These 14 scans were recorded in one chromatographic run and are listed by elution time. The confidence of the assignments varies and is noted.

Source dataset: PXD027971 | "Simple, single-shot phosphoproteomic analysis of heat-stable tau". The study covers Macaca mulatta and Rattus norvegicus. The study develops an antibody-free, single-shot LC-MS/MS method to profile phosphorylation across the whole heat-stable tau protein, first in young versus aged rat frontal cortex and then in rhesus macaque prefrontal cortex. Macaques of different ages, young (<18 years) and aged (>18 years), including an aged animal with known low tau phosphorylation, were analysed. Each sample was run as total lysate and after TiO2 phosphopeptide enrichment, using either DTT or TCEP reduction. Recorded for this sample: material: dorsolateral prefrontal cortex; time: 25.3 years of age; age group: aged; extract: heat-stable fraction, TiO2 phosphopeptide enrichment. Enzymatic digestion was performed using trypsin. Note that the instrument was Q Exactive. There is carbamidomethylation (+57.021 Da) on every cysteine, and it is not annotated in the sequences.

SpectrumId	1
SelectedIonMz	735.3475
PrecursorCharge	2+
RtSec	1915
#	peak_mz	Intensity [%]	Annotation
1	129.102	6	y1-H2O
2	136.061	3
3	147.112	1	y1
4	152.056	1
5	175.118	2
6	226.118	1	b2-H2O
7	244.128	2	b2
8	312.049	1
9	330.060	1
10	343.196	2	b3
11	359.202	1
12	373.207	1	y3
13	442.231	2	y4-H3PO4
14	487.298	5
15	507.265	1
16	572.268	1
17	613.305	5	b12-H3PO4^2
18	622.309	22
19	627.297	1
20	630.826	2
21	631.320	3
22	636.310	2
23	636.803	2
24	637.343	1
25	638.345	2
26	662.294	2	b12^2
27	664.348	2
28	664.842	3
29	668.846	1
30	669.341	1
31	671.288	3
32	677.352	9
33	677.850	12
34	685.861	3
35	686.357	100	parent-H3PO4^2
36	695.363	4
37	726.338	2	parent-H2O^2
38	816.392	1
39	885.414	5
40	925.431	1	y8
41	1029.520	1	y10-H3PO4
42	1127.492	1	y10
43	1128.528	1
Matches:
- DKVSDGVTKS[Phospho]PEK - 95%

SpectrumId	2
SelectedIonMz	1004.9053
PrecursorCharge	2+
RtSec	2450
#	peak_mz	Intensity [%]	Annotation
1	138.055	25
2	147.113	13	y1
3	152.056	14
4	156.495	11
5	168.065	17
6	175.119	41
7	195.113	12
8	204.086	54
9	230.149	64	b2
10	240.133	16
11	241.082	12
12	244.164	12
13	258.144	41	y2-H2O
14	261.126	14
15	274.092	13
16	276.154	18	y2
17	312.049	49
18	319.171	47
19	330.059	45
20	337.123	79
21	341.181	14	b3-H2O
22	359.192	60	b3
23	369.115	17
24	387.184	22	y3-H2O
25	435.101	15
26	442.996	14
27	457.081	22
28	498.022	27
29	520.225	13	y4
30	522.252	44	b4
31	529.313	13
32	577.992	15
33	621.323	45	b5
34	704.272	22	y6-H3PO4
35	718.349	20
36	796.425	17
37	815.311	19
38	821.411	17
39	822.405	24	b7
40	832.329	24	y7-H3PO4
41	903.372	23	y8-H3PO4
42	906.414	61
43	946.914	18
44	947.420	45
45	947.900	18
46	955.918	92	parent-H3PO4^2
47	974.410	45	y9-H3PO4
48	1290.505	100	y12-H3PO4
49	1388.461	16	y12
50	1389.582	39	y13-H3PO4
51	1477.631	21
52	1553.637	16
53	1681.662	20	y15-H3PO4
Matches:
- TKEYVSNDAAQS[Phospho]DDEEK - 99%

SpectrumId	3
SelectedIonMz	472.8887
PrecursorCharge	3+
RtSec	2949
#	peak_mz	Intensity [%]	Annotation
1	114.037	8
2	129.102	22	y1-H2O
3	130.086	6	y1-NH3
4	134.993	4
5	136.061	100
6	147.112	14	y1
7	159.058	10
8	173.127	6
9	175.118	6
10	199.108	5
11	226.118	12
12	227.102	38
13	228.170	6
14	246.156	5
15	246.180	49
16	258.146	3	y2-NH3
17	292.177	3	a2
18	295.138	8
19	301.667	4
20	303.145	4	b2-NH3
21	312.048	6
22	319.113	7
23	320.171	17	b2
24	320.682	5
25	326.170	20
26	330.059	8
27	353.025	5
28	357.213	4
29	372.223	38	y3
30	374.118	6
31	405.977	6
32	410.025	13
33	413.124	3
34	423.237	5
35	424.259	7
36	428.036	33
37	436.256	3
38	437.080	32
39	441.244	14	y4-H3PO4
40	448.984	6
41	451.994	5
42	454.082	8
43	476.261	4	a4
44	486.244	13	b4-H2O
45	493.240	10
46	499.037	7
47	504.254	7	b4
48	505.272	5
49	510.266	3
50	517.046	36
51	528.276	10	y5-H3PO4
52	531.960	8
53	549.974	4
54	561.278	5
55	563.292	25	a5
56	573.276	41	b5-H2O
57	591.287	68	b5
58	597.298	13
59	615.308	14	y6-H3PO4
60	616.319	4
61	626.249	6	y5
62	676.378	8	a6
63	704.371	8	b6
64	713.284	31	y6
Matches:
- RYPSSISSS[Phospho]PQK - 90%
- RYPSSISS[Phospho]SPQK - 5%

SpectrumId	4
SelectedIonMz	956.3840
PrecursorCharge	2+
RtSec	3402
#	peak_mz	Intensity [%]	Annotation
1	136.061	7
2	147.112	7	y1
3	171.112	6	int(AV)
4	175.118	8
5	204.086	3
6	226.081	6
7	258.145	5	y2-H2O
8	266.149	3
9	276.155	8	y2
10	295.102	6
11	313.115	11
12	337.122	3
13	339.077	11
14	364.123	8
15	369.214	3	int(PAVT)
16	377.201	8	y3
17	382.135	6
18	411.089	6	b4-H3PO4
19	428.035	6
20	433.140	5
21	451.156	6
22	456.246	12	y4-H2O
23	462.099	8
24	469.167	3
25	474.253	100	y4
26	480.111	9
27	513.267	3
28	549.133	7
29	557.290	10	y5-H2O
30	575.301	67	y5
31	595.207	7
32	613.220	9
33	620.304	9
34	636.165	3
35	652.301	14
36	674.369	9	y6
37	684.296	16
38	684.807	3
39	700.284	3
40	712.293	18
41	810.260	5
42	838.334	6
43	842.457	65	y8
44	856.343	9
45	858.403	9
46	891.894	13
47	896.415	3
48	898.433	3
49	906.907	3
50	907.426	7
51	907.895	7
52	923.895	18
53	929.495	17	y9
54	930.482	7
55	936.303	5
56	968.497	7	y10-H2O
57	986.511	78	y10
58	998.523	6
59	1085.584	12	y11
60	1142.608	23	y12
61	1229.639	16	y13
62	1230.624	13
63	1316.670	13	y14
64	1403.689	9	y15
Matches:
- SS[Phospho]S[Phospho]SSSSGVGSPAVTPTEK - 25%
- SS[Phospho]SS[Phospho]SSSGVGSPAVTPTEK - 20%
- S[Phospho]S[Phospho]SSSSSGVGSPAVTPTEK - 15%
- S[Phospho]SS[Phospho]SSSSGVGSPAVTPTEK - 15%

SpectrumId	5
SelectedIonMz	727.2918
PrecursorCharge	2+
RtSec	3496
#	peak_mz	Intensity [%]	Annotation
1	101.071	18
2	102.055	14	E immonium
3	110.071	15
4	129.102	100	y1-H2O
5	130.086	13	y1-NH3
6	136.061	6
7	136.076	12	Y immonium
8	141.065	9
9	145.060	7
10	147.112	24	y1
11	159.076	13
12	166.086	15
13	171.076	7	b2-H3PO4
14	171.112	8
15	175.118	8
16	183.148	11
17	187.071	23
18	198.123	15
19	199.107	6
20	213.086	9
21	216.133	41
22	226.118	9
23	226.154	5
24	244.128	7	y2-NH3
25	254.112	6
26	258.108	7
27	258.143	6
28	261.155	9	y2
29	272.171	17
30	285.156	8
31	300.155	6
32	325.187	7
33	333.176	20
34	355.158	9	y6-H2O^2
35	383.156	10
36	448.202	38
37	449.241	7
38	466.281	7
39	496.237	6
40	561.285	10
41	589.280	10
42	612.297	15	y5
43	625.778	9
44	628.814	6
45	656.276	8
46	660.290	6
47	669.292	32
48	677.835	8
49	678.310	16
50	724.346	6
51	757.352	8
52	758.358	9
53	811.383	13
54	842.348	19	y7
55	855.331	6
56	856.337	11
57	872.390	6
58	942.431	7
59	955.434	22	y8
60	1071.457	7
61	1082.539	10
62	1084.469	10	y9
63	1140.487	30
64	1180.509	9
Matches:
- S[Phospho]TTELDDYSTNK - 65%
- ST[Phospho]TELDDYSTNK - 30%

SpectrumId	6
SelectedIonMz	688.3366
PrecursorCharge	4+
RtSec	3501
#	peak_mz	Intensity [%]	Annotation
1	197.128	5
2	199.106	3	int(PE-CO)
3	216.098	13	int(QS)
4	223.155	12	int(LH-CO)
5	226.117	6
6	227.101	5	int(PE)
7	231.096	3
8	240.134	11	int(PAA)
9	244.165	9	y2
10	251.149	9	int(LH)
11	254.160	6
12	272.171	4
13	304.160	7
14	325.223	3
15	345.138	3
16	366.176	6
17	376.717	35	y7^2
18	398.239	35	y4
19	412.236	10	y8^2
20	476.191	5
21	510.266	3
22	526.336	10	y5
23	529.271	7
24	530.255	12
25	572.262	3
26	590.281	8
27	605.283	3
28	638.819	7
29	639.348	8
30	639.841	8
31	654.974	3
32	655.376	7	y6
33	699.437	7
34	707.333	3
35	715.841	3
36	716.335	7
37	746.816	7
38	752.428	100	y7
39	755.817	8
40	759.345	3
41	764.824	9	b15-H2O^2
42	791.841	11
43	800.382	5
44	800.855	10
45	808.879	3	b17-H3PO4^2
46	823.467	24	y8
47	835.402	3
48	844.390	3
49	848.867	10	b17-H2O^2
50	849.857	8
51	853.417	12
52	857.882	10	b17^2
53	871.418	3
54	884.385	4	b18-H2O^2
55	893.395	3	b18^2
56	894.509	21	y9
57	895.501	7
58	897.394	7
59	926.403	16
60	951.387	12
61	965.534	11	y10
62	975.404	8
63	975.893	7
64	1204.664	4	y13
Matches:
- EGSPLHKQSSGPSSS[Phospho]PAAAAAPEKPGPK - 40%
- EGS[Phospho]PLHKQSSGPSSSPAAAAAPEKPGPK - 20%
- EGSPLHKQSSGPSS[Phospho]SPAAAAAPEKPGPK - 10%
- EGSPLHKQSS[Phospho]GPSSSPAAAAAPEKPGPK - 5%

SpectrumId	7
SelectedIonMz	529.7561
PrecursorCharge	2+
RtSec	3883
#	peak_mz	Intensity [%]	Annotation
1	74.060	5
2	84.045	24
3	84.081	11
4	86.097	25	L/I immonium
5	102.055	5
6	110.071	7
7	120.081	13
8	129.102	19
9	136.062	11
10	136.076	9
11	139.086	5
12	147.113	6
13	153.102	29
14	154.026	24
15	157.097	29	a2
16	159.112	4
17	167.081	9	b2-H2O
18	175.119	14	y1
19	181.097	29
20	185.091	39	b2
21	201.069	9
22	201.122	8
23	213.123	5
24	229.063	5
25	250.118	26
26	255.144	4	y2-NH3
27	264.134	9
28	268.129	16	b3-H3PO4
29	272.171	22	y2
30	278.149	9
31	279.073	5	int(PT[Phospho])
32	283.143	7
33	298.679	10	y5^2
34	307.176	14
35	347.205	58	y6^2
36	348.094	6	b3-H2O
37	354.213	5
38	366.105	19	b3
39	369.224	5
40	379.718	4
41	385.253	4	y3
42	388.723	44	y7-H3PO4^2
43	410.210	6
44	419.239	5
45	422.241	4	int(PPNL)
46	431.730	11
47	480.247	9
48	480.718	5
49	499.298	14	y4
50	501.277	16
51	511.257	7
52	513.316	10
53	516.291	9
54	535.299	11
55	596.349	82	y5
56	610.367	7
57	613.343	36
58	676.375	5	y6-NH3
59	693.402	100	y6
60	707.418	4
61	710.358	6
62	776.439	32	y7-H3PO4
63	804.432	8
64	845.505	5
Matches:
- SPT[Phospho]PPNLPR - 95%
- S[Phospho]PTPPNLPR - 5%

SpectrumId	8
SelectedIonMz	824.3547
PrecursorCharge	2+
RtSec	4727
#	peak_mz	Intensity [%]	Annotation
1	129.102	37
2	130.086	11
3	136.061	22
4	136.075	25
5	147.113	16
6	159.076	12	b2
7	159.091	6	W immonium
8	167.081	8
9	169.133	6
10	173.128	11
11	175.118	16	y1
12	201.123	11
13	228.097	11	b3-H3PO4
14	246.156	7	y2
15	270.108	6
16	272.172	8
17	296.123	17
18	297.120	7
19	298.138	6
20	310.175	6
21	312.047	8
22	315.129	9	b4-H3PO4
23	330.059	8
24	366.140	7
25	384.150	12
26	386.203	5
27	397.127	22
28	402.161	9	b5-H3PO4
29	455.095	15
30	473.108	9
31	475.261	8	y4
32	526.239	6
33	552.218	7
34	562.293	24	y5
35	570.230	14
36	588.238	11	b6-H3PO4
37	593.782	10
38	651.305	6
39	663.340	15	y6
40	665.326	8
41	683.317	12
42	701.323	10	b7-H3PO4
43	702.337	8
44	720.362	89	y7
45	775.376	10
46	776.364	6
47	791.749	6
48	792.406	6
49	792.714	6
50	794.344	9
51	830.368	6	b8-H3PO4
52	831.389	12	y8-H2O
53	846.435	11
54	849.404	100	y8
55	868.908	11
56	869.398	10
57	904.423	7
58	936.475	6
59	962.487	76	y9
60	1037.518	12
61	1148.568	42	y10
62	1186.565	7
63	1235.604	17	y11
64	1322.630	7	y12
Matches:
- SAS[Phospho]SSWLEGTSTQAR - 85%
- S[Phospho]ASSSWLEGTSTQAR - 10%

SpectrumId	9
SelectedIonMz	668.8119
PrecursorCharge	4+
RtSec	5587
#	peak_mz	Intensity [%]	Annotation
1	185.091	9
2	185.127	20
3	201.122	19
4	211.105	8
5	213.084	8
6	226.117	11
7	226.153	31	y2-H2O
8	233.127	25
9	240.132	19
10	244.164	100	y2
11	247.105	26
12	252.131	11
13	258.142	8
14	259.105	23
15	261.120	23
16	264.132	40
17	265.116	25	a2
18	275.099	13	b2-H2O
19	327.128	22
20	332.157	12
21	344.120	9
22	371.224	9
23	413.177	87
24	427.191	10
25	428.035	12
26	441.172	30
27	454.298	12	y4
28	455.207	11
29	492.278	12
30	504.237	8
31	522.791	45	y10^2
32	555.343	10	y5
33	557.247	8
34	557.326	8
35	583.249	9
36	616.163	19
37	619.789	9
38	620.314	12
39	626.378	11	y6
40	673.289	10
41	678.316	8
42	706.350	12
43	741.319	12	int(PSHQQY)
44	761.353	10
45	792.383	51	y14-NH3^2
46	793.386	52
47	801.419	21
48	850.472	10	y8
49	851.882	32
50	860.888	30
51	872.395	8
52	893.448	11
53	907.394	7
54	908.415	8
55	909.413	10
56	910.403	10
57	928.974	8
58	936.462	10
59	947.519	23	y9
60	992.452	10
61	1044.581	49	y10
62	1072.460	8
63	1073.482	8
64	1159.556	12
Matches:
- EYSPPY[Phospho]APSHQQYPPSHATPLPK - 35%
- EYS[Phospho]PPYAPSHQQYPPSHATPLPK - 20%
- EYSPPYAPS[Phospho]HQQYPPSHATPLPK - 15%
- EYSPPYAPSHQQY[Phospho]PPSHATPLPK - 15%

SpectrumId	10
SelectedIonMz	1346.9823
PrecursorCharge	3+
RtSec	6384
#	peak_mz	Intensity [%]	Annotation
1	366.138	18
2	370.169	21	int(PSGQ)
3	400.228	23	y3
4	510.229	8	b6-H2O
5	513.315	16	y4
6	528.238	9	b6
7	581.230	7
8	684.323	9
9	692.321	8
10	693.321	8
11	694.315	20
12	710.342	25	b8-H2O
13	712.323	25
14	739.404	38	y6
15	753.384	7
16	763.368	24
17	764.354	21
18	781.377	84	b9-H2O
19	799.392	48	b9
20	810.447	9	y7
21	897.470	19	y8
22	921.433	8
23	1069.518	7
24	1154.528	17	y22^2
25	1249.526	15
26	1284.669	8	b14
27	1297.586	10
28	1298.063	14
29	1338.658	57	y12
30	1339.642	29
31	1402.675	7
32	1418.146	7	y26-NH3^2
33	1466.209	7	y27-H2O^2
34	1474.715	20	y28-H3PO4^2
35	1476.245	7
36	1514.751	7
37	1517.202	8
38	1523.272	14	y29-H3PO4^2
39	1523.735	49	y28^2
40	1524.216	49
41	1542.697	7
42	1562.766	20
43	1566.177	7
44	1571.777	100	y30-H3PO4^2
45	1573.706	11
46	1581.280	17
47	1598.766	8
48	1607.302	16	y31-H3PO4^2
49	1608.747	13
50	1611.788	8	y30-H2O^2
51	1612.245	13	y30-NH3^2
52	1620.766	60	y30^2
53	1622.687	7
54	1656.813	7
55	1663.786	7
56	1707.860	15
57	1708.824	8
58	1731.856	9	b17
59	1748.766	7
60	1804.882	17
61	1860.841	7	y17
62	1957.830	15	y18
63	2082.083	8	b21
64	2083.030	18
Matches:
- TGPSGQSLAPPPPPYRQPPGVPNGPSS[Phospho]PTNESAPELPQR - 75%
- TGPSGQSLAPPPPPYRQPPGVPNGPS[Phospho]SPTNESAPELPQR - 15%

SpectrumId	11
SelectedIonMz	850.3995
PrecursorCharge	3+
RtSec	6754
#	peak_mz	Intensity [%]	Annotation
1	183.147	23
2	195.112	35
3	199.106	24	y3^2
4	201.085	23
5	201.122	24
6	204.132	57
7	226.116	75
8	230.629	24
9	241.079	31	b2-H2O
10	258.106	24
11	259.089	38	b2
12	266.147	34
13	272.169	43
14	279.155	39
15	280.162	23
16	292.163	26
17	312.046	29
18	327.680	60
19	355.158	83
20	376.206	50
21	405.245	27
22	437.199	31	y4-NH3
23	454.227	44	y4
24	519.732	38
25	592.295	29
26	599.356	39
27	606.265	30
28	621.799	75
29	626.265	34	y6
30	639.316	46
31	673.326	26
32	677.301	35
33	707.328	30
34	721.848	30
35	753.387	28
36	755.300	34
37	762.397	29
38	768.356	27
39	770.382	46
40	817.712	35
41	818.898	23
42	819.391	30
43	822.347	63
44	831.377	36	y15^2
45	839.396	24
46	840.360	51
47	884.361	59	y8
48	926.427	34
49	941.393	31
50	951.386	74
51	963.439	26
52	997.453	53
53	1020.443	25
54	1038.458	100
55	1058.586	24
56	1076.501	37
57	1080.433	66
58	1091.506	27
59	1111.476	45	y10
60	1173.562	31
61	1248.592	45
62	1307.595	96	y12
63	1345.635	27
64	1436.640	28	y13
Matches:
- EEITVQGMPQEPVNIEEGDGYSK - 90%

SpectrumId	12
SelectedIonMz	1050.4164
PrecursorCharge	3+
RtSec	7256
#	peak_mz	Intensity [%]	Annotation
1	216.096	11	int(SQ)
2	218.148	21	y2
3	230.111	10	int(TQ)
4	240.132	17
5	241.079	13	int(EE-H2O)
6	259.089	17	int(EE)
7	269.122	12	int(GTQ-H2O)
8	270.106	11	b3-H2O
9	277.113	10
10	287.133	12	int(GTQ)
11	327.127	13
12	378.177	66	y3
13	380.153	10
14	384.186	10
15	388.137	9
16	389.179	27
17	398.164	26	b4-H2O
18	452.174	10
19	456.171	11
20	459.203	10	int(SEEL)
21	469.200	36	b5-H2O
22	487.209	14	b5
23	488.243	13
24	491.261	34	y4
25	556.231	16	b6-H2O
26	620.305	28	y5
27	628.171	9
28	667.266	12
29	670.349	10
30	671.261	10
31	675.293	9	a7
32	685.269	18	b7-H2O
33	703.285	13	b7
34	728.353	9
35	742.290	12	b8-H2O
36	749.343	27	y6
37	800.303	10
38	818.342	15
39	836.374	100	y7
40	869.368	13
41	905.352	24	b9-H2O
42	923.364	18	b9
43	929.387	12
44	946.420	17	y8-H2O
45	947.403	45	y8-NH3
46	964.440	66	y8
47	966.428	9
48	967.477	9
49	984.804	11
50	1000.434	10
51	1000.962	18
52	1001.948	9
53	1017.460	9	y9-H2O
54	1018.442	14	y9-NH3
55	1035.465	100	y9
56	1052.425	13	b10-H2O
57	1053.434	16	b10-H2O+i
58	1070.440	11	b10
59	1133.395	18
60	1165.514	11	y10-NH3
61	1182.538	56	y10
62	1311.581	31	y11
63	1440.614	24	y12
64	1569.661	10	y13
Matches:
- EGTQASEGYFSQS[Phospho]QEEEFAQSEELCAK - 65%
- EGTQASEGYFS[Phospho]QSQEEEFAQSEELCAK - 20%

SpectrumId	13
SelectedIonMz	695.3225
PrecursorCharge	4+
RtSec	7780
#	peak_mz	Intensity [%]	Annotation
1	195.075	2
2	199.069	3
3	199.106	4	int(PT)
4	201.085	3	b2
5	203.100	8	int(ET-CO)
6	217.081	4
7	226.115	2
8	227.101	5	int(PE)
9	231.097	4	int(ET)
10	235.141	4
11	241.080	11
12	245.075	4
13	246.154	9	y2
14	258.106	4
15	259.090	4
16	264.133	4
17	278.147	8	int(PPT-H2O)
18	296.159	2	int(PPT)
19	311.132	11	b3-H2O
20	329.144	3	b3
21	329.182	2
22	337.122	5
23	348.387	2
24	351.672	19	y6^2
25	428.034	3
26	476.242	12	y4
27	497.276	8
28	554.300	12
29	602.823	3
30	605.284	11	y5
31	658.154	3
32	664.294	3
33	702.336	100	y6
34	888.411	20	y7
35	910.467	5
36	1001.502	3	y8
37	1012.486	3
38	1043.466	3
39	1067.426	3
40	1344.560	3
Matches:
- EAQSPS[Phospho]PPHPVSMGPPTLWPETEAR - 45%
- EAQS[Phospho]PSPPHPVSMGPPTLWPETEAR - 30%
- EAQSPSPPHPVS[Phospho]MGPPTLWPETEAR - 10%

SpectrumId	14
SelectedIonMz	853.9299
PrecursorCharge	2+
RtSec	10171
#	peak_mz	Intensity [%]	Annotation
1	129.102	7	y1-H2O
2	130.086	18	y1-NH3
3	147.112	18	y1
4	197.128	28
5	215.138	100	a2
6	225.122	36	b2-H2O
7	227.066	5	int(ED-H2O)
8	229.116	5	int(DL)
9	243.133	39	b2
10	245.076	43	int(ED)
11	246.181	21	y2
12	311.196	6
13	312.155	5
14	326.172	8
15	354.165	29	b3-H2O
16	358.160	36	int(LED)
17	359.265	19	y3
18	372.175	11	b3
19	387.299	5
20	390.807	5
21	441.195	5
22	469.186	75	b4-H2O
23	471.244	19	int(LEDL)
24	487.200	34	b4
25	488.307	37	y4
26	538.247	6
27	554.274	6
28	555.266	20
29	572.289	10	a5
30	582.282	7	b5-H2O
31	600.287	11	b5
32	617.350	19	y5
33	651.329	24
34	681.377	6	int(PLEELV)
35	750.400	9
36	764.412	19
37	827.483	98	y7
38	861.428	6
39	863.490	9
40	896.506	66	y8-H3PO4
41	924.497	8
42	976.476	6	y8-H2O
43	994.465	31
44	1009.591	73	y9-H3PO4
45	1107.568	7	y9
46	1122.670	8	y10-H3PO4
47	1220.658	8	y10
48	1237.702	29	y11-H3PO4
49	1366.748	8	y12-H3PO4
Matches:
- ELEDLLS[Phospho]PLEELVK - 99%